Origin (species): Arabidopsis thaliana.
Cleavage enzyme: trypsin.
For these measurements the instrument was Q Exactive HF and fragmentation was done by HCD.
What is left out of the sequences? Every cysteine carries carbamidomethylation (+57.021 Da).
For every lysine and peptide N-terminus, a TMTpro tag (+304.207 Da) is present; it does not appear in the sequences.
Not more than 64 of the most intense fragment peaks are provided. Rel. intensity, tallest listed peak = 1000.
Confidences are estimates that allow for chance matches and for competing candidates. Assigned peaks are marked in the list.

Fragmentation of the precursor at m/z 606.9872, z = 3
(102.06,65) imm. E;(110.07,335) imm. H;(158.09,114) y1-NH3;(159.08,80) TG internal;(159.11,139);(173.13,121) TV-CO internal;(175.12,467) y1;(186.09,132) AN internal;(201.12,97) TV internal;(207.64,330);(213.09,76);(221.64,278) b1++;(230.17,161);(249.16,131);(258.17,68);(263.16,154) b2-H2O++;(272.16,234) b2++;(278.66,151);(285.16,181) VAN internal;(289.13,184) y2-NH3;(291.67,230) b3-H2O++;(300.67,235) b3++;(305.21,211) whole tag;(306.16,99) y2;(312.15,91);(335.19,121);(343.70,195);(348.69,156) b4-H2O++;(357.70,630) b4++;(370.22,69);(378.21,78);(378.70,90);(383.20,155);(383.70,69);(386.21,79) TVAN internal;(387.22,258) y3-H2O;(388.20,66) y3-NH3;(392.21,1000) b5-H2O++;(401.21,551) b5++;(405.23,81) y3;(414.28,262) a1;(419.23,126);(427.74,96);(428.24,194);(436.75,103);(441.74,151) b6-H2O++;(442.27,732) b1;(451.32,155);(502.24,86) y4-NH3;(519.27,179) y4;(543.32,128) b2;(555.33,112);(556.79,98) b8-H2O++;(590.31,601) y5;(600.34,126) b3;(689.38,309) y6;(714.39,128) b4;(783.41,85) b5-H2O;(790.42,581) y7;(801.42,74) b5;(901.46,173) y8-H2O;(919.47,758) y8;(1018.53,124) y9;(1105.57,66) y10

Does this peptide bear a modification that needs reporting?
None to report.

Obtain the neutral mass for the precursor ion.
It comes to 1817.940 Da, via (m/z − 1.00728) × 3.

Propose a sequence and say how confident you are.
HTGNSVETVANVMR
Match probability: 99%
Next best: -

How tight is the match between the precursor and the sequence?
The calculated m/z equals 606.9866; accordingly, the error equals +1.0 ppm.

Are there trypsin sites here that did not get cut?
None.

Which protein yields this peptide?
ATP-dependent Clp protease proteolytic subunit-related protein 3, chloroplastic (CLPR3, Q8L770), residues 270 to 283; it is shared, with other genes numbering 4.